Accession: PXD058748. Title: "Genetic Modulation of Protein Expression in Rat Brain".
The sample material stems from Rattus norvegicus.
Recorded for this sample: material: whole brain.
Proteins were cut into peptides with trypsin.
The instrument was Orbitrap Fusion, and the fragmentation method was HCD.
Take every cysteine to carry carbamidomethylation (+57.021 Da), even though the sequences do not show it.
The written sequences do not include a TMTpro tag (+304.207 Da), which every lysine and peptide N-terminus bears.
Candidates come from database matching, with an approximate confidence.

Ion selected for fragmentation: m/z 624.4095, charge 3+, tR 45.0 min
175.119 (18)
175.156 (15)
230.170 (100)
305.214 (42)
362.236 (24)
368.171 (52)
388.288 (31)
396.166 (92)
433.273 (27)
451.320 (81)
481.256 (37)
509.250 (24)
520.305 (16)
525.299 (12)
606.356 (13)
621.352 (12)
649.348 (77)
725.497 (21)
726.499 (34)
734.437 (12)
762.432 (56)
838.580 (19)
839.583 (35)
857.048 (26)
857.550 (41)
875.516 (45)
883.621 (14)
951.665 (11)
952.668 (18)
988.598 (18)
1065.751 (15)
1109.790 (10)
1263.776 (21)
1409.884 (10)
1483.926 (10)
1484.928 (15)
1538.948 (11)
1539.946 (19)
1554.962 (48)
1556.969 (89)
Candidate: GASEILLKK
How sure: low
Other contenders: GASEIILKK [low]
Ions assigned for the leading candidate: {"305.214": "tag ion", "362.236": "b1", "433.273": "b2", "451.320": "y1", "520.305": "b3", "621.352": "a4", "649.348": "b4", "734.437": "a5", "762.432": "b5", "875.516": "b6", "883.621": "y2", "988.598": "b7", "1109.790": "y4"}